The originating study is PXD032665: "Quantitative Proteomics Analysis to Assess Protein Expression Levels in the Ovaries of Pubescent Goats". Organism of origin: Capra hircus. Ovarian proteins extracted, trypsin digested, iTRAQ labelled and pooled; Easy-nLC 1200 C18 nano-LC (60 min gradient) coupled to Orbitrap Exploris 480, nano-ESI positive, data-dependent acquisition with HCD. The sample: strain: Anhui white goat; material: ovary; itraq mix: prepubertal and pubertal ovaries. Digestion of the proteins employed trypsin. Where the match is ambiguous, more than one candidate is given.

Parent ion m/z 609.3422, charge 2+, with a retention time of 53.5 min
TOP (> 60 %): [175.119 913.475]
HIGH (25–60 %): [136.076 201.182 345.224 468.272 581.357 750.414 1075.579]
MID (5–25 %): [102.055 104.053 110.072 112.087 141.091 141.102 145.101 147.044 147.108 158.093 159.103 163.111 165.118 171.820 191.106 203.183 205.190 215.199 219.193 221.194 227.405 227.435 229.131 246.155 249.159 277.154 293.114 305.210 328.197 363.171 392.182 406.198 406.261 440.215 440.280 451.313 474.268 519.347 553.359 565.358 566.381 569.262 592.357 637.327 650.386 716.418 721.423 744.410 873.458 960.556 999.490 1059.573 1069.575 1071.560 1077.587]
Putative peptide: (itraq8)-YLYEVAR
Confidence: very high, 99%
Competing matches: -
Elemental formula: C50[13C]7H88N13[15N]O15
Calculated monoisotopic mass: 1216.6759 Da
Error: -4.9 ppm
Matched intensity: 43%
Bonds covered: 6 of 6
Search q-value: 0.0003
Measured neutral mass: 1216.670 Da
Fragment annotation: 175.119 -> y1 | 246.155 -> y2 | 345.224 -> y3 | 474.268 -> y4 | 637.327 -> y5 | 750.414 -> y6 | 468.272 -> b1 | 581.357 -> b2 | 744.410 -> b3 | 873.458 -> b4 | 158.093 -> y1-NH3 | 229.131 -> y2-NH3 | 328.197 -> y3-NH3 | 440.280 -> a1 | 553.359 -> a2 | 716.418 -> a3 | 392.182 -> internal YEV | 406.198 -> internal LYE | 102.055 -> immonium E | 112.087 -> immonium R-NH3 | 136.076 -> immonium Y | 305.210 -> cleaved tag